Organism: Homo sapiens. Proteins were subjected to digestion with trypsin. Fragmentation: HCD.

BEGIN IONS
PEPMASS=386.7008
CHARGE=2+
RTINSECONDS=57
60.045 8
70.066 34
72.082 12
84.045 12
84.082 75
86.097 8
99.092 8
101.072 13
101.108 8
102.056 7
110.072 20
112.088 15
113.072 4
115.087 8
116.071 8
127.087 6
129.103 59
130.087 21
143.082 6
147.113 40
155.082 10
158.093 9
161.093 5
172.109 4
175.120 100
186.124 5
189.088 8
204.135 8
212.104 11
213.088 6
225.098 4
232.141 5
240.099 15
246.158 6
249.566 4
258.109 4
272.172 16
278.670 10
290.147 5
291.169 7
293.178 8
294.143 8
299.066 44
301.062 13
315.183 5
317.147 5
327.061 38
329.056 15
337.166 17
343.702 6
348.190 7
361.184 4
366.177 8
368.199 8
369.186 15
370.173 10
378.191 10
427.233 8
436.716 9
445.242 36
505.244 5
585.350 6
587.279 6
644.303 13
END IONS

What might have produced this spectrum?
KGPEEGR - 0.95

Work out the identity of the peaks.
175.120 [y1 +R], 232.141 [y2 +G], 361.184 [y3 +E], 587.279 [y5 +PE], 294.143 [y5++], 644.303 [y6 +G], 186.124 [b2 +KG], 158.093 [y1-NH3], 101.108 [a1], 378.191 [prec-NH3++], 70.066 [imm P], 84.045 [imm E-H2O], 84.082 [imm K-NH3], 102.056 [imm E], 112.088 [imm R-NH3]

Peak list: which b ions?
b2.

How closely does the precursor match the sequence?
-0.6 ppm, based on a calculated m/z of 386.7010.